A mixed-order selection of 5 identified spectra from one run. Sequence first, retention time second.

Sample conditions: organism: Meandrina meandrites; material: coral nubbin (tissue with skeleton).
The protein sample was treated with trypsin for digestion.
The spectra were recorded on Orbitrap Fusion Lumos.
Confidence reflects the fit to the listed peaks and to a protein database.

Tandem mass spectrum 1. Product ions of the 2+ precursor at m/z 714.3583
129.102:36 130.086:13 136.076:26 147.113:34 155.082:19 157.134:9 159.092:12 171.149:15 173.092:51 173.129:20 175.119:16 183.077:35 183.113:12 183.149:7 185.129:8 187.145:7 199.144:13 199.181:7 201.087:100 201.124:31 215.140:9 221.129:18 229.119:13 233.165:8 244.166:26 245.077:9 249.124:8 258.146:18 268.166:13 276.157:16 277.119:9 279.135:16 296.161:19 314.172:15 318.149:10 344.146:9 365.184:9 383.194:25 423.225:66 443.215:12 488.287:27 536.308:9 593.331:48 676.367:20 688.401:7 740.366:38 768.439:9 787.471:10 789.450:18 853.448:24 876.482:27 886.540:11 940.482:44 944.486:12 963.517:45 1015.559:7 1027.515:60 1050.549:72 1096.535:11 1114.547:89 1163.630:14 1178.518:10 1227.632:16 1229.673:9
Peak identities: 201.087 [b2] | 1114.547 [y10] | 1050.549 [y10-CH4SO] | 423.225 [y3] | 1027.515 [y9] | 173.092 [a2] | 593.331 [y5] | 963.517 [y9-CH4SO] | 940.482 [y8] | 740.366 [y6] | 129.102 [y1-H2O] | 183.077 [b2-H2O] | 147.113 [y1] | 201.124 [internal-LS] | 876.482 [y8-CH4SO] | 383.194 [b4-H2O] | 853.448 [y7] | 173.129 [internal-LS-CO] | 676.367 [y6-CH4SO] | 296.161 [b3-H2O] | 789.450 [y7-CH4SO] | 258.146 [y2-H2O] | 276.157 [y2] | 1227.632 [y11] | 314.172 [b3] | 1163.630 [y11-CH4SO] | 130.086 [y1-NH3] | 183.113 [internal-LS-H2O] | 1096.535 [y10-H2O] | 318.149 [internal-LM[Oxidation]G] | 157.134 [internal-AL-CO] | 277.119 [internal-FE] | 536.308 [y4] | 249.124 [internal-FE-CO] | 185.129 [internal-AL]
ID: EALSSSLM[Oxidation]GIFEK - 0.99
Eluted at 52.1 min

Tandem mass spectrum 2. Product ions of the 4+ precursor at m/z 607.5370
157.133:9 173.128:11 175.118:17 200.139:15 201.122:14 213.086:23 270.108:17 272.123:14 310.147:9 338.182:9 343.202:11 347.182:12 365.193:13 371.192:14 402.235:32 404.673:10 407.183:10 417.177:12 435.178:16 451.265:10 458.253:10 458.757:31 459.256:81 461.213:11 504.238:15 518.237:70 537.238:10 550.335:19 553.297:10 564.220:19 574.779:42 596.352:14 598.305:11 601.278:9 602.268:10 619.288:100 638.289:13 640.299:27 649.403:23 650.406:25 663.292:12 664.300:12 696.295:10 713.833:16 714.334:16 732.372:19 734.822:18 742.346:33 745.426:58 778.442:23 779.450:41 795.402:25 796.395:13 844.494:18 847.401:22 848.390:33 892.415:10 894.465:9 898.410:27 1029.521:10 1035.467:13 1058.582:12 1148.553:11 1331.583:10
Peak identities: 619.288 [y6] | 459.256 [y5] | 518.237 [b9 2+] | 574.779 [b10 2+] | 742.346 [b13 2+] | 848.390 [b15 2+] | 402.235 [y4] | 640.299 [b11 2+] | 898.410 [b8] | 213.086 [internal-PD] | 847.401 [y8] | 732.372 [y7] | 270.108 [internal-GPD] | 714.334 [b12 2+ isotope] | 713.833 [b12 2+] | 200.139 [a2] | 1035.467 [b9] | 638.289 [b6] | 365.193 [b3] | 417.177 [internal-FGPD] | 347.182 [b3-H2O] | 1148.553 [b10] | 602.268 [y6-NH3] | 537.238 [b5] | 310.147 [y6 2+] | 601.278 [y6-H2O]
ID: NIHGDTPYHIMFGPDIC[Carbamidomethyl]GPGTK - 0.99
Eluted at 45.0 min

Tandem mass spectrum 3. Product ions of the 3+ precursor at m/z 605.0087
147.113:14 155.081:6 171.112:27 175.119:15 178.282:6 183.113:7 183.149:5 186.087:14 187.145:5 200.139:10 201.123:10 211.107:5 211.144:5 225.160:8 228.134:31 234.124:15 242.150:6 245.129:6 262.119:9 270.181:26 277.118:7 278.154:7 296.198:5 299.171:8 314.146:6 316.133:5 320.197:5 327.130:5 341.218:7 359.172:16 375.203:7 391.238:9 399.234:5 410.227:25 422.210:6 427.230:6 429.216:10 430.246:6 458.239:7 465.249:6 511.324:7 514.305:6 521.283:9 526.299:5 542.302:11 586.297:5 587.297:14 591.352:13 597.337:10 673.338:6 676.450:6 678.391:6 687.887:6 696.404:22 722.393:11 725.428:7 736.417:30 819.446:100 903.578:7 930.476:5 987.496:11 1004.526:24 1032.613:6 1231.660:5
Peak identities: 819.446 [y7] | 228.134 [internal-GGI] | 171.112 [b2] | 270.181 [b3] | 410.227 [y7 2+] | 1004.526 [y9] | 696.404 [b9] | 186.087 [internal-GQ] | 147.113 [y1] | 591.352 [y5] | 542.302 [internal-PMSLL] | 722.393 [y6] | 987.496 [y9-NH3] | 201.123 [internal-SL] | 429.216 [internal-PMSL] | 391.238 [y3] | 299.171 [internal-IGQ] | 278.154 [y2] | 341.218 [internal-AVLG] | 183.113 [internal-SL-H2O] | 511.324 [b6] | 242.150 [internal-LGA] | 465.249 [y8-H2O 2+] | 678.391 [b9-H2O] | 673.338 [internal-PMSLLM] | 316.133 [internal-PMS] | 930.476 [y8-NH3] | 1231.660 [y12]
ID: VAVLGAAGGIGQPMSLLMK - 0.99
Eluted at 61.0 min

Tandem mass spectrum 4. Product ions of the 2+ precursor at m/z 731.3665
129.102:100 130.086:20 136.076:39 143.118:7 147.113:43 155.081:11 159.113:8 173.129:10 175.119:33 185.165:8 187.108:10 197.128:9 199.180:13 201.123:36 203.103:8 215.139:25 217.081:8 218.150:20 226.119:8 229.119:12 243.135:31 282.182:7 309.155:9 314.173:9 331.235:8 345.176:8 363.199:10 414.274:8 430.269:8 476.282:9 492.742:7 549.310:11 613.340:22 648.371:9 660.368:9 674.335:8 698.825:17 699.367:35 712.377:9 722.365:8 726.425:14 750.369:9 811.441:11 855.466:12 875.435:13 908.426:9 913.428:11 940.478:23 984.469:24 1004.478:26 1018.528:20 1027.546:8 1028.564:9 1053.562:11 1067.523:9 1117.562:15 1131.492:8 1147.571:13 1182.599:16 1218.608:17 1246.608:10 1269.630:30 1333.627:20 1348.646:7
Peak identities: 129.102 [y1-H2O] | 147.113 [y1] | 136.076 [immonium Y] | 201.123 [y2-NH3] | 699.367 [prec-CH4SO 2+] | 1269.630 [y11-CH4SO] | 1004.478 [y8] | 984.469 [b8] | 940.478 [y8-CH4SO] | 130.086 [y1-NH3] | 218.150 [y2] | 1333.627 [y11] | 1182.599 [y10-CH4SO] | 1117.562 [y9] | 875.435 [y7] | 1053.562 [y9-CH4SO] | 811.441 [y7-CH4SO] | 549.310 [y5] | 913.428 [b7] | 1246.608 [y10] | 648.371 [y6-CH4SO] | 712.377 [y6] | 750.369 [b6] | 722.365 [prec-H2O 2+] | 345.176 [b3] | 1131.492 [b9] | 331.235 [y3] | 414.274 [y4-CH4SO] | 492.742 [b8 2+]
ID: KSEIEYYAM[Oxidation]LAK - 0.99
Eluted at 37.8 min

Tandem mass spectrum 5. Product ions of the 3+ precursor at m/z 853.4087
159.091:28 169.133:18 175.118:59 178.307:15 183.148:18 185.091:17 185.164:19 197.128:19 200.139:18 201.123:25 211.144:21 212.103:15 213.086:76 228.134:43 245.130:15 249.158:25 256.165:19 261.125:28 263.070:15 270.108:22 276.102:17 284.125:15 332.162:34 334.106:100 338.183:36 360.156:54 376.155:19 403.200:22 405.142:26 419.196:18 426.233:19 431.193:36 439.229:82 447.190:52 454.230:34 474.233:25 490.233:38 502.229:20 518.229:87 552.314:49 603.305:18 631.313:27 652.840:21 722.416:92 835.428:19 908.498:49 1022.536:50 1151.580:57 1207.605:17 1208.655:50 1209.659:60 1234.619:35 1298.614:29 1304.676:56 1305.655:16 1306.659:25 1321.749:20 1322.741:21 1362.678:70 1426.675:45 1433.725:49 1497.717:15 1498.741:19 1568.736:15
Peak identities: 334.106 [b3] | 722.416 [y6] | 518.229 [b5] | 439.229 [y3] | 213.086 [internal-PD] | 1362.678 [y12-CH4SO] | 175.118 [y1] | 1151.580 [y9] | 360.156 [internal-PDF] | 447.190 [b4] | 1022.536 [y8] | 552.314 [y4] | 908.498 [y7] | 1426.675 [y12] | 490.233 [a5] | 338.183 [y2] | 431.193 [internal-PDFA] | 1234.619 [y10-CH4SO] | 454.230 [b5-CH4SO] | 332.162 [internal-M[Oxidation]IA] | 1298.614 [y10] | 159.091 [immonium W] | 261.125 [internal-M[Oxidation]I] | 631.313 [b6] | 405.142 [internal-GAM[Oxidation]E] | 1306.659 [y11-CH4SO isotope] | 270.108 [b3-CH4SO] | 211.144 [internal-IP] | 502.229 [internal-PDFAA] | 376.155 [internal-DM[Oxidation]I] | 419.196 [a4] | 183.148 [internal-IP-CO] | 185.091 [internal-PD-CO] | 276.102 [internal-GAM[Oxidation]] | 1305.655 [y11-CH4SO] | 263.070 [internal-DM[Oxidation]] | 1497.717 [y13] | 1568.736 [y14]
ID: ADM[Oxidation]IAIPDFAAGAM[Oxidation]ENWGLITYR - 0.99
Eluted at 68.3 min